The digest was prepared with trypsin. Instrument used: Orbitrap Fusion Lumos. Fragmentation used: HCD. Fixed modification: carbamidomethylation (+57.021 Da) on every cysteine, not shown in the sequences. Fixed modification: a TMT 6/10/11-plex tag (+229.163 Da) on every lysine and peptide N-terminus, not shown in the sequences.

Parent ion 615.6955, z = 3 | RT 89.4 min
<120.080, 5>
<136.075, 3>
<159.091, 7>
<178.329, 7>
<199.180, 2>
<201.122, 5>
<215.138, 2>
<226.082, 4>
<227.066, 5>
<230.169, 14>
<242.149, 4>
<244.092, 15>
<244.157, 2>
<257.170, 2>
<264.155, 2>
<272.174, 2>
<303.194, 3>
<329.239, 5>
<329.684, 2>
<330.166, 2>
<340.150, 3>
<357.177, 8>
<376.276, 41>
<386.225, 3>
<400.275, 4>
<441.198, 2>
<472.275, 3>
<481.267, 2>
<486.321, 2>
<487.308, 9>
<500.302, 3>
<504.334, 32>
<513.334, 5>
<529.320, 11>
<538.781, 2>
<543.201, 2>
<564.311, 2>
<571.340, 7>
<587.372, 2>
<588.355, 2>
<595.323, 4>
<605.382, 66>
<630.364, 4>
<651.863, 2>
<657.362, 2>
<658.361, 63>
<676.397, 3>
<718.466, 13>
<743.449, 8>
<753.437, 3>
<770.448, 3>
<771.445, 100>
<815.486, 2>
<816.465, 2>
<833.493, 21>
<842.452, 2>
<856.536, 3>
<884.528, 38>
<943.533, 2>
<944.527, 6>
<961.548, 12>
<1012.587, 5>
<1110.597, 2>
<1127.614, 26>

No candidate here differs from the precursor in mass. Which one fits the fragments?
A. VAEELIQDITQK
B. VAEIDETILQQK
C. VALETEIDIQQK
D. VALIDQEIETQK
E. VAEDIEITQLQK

Candidate A: VAEELIQDITQK. Matched ions (b and y): 15 for A, 5 for B, 5 for C, 6 for D and 5 for E.

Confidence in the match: very strong
Fragment matches:
| m/z | ion |
|---|---|
| 215.138 | int(IT) |
| 230.169 | intact tag |
| 242.149 | int(IQ) |
| 244.092 | int(QD) |
| 244.157 | y_2-NH3^2+ |
| 303.194 | y_3^2+ |
| 329.239 | b_1 |
| 330.166 | int(DIT) |
| 357.177 | int(IQD) |
| 376.276 | y_1 |
| 400.275 | b_2 |
| 472.275 | y_6-H2O^2+ |
| 486.321 | y_2-H2O |
| 487.308 | y_2-NH3 |
| 504.334 | y_2 |
| 529.320 | b_3 |
| 587.372 | y_3-H2O |
| 588.355 | y_3-NH3 |
| 605.382 | y_3 |
| 630.364 | a_4 |
| 658.361 | b_4 |
| 718.466 | y_4 |
| 743.449 | a_5 |
| 753.437 | b_5-H2O |
| 771.445 | b_5 |
| 815.486 | y_5-H2O |
| 816.465 | y_5-NH3 |
| 833.493 | y_5 |
| 856.536 | a_6 |
| 884.528 | b_6 |
| 943.533 | y_6-H2O |
| 944.527 | y_6-NH3 |
| 961.548 | y_6 |
| 1012.587 | b_7 |
| 1110.597 | b_8-NH3 |
| 1127.614 | b_8 |